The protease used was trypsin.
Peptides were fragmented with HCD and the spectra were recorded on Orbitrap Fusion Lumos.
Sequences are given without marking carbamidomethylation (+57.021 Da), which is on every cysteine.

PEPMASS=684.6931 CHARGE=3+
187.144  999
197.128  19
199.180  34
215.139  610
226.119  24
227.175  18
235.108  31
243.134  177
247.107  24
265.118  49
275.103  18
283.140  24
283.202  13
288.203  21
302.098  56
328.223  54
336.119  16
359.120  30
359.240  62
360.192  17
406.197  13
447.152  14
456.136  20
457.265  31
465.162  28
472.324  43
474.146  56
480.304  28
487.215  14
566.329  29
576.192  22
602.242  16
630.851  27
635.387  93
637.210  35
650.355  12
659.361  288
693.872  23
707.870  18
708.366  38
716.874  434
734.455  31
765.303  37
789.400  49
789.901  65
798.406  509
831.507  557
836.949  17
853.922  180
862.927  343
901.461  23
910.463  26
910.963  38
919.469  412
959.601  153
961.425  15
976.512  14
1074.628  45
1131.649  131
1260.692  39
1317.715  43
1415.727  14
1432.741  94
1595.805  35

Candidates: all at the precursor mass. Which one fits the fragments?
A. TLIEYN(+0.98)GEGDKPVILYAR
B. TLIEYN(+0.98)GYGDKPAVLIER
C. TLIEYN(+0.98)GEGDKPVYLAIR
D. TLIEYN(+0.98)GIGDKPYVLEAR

Which one? C, TLIEYN(+0.98)GEGDKPVYLAIR. The b and y ion matches total 21 for A, 13 for B, 24 for C and 13 for D.

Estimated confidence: 0.99
Peak identities: 187.14 [a2]; 215.14 [b2]; 831.51 [y7]; 798.41 [y14²⁺]; 716.87 [y13²⁺]; 919.47 [y16²⁺]; 862.93 [y15²⁺]; 659.36 [y12²⁺]; 853.92 [y15-H2O²⁺]; 243.13 [int(IE)]; 959.60 [y8]; 1131.65 [y10]; 1432.74 [y13]; 635.39 [y5]; 789.90 [y14-H2O²⁺ M+1]; 359.24 [y3]; 302.10 [int(N(+0.98)GE)]; 328.22 [b3]; 789.40 [y14-H2O²⁺]; 1074.63 [y9]; 472.32 [y4]; 1317.72 [y12]; 1260.69 [y11]; 910.96 [y16-NH3²⁺]; 708.37 [y13-NH3²⁺]; 1595.81 [y14]; 199.18 [int(LI-CO)]; 457.27 [b4]; 734.46 [y6]; 359.12 [int(N(+0.98)GEG)]; 566.33 [y10²⁺]; 480.30 [y8²⁺]; 465.16 [int(EYN(+0.98)G)]; 630.85 [y11²⁺]; 910.46 [y16-H2O²⁺]; 288.20 [y2]; 197.13 [b2-H2O]; 707.87 [y13-H2O²⁺]; 227.18 [int(LI)]; 360.19 [int(PVY)]; 336.12 [int(YN(+0.98)G)]; 1415.73 [y13-NH3]; 406.20 [int(IEY)]; 650.36 [y12-H2O²⁺]